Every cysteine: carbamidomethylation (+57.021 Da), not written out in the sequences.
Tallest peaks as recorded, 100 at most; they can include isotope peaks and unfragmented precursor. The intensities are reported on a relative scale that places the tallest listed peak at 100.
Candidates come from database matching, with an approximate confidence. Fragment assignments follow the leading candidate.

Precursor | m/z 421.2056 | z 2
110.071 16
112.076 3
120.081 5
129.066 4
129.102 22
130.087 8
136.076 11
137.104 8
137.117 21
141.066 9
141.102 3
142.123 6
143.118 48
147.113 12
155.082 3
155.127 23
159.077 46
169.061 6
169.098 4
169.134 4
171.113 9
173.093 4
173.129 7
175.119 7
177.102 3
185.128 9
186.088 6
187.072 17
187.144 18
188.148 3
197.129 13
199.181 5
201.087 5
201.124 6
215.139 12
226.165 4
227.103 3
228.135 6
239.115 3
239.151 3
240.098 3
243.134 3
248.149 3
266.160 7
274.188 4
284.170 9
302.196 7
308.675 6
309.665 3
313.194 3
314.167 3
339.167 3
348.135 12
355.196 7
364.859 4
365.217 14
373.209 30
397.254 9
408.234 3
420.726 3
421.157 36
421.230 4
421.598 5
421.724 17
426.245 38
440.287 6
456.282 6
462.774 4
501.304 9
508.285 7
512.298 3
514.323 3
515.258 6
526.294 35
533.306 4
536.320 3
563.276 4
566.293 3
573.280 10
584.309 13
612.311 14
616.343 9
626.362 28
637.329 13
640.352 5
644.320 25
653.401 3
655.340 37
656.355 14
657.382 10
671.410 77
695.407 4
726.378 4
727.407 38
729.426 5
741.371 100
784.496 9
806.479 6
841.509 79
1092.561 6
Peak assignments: 155.127: y1 +K[+8.0142]; 284.170: y2 +E; 397.254: y3 +L; 526.294: y4 +E; 655.340: y5 +E; 726.378: y6 +A; 187.072: b2 +DA; 137.117: y1-H2O; 266.160: y2-H2O; 508.285: y4-H2O; 637.329: y5-H2O; 169.061: b2-H2O; 159.077: a2
Likeliest peptide: DAEELEK[+8.0142] - 99%
PTMs: a heavy SILAC label on K7
Calculated mass: 840.3956 Da
Explained intensity: 19%
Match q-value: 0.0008
Source protein: Spectrin alpha chain, non-erythrocytic 1 (SPTAN1, Q13813)
Position in protein: 52-58
Species: Homo sapiens
Precursor neutral mass: 840.397 Da
Order taken from the database: none

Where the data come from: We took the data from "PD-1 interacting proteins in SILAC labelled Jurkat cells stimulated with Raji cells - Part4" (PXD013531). The sample was sourced from Homo sapiens. The study identifies proteins that interact with PD-1 in Jurkat T cells expressing Twin-Strep-tagged PD-1 after contact with SILAC heavy-labelled Raji B cells, expressing or lacking PD-L1, that present the superantigen SEE. Cells were analysed before stimulation and after 2 min of stimulation, in three independent replicates. The sample: strain: Jurkat T cells with heavy-labelled Raji B cells; material: PD-1-OST affinity-purified complexes from cell lysate; extract: Strep-Tactin affinity purification. The sample was digested using trypsin. The mass spectrometer used for acquisition was Orbitrap Fusion Lumos. The peak lists were processed by MaxQuant, which moves fragments of known charge to their 1+ m/z.